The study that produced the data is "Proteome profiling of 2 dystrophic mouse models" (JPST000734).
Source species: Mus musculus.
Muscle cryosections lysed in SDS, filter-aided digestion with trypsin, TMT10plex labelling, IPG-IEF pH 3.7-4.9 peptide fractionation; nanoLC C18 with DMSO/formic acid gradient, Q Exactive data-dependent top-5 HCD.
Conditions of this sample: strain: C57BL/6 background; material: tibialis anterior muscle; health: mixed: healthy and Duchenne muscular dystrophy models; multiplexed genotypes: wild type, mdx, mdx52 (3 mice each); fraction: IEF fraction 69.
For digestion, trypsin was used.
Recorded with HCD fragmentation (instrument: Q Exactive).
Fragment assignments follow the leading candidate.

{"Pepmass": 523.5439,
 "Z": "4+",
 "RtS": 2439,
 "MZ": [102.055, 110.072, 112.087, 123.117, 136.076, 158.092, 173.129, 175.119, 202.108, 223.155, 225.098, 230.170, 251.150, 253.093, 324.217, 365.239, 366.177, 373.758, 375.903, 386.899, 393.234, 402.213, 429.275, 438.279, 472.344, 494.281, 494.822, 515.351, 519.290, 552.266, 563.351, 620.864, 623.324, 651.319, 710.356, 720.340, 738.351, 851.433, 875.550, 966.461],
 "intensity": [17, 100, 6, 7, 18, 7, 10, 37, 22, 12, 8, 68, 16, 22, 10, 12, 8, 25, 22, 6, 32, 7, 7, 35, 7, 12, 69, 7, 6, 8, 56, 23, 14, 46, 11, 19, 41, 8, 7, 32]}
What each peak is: 102.055 (Imm-E); 110.072 (Imm-H); 112.087 (Imm-R-NH3); 136.076 (Imm-Y); 158.092 (y1-NH3); 175.119 (y1); 223.155 (int. HL-CO); 225.098 (int. DH-CO); 230.170 (tag ion); 251.150 (int. HL); 253.093 (int. DH); 365.239 (a1); 366.177 (int. LDH); 373.758 (y4++); 375.903 (y7+++); 393.234 (b1); 429.275 (y5-H2O++); 438.279 (y5++); 494.281 (a2); 494.822 (y6++); 515.351 (y2-NH3); 519.290 (parent-NH3++++); 552.266 (b7++); 563.351 (y7++); 620.864 (y8++); 623.324 (a3); 651.319 (b3); 710.356 (a4); 720.340 (b4-H2O); 738.351 (b4); 851.433 (b5); 875.550 (y5); 966.461 (b6)
Hits:
  [TMT6plex]-YEESLDHLETLK[TMT6plex]R, 99%
Modified residues: a TMT 6/10/11-plex tag on the N-terminus and a TMT 6/10/11-plex tag on K12; Backbone bonds with an ion: 9 of 12; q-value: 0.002; Precursor neutral mass: 2090.146 Da; Peptide ends: one end was not made by the enzyme; Order taken from the database: T10-K12